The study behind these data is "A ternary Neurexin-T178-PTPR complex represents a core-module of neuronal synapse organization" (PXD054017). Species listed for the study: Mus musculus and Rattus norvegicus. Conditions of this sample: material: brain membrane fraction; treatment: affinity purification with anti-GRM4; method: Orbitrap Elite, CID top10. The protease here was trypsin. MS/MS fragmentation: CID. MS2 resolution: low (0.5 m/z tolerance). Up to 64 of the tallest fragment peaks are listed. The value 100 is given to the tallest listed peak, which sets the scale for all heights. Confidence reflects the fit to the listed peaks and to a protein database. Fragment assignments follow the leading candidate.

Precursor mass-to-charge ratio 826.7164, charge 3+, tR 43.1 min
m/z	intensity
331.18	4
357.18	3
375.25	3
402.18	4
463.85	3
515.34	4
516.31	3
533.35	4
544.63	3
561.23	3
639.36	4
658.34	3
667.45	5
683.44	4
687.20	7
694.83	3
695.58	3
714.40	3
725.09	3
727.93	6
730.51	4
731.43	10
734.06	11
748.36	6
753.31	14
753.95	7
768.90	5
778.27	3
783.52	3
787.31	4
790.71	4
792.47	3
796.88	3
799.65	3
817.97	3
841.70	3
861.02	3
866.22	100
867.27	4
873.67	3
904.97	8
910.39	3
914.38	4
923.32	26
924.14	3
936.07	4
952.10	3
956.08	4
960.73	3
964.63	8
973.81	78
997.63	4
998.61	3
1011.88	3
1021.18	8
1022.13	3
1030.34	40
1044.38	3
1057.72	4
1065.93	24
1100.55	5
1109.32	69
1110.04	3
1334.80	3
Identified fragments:
* 683.44 = y5
* 667.45 = y11++
* 725.09 = y12++
* 866.22 = y15++
* 923.32 = y16++
* 973.81 = y17++
* 1065.93 = y19++
* 1109.32 = y20++
* 533.35 = b5
* 748.36 = b7
* 1021.18 = y18-H2O++
* 331.18 = b3-H2O
* 402.18 = b4-H2O
* 515.34 = b5-H2O
* 731.43 = b7-NH3
* 734.06 = y20-H2O+++ or y20-NH3+++
* 753.31 = y13++ or b14-H2O++
* 1030.34 = y18++ or b10
Sequence: FNSAITNPQGDYNTNTGKFTC(cam)K - 0.90
Modifications: carbamidomethylation on C21 | Molecular formula: C106H160N30O37S | Calculated monoisotopic mass: 2477.1281 Da | Precursor error: -0.3 ppm | Intensity explained: 71% | Bonds covered: 8 of 21 | Protein match: Complement C1q subcomponent subunit C (C1qc, P31722) | Taxon: Rattus norvegicus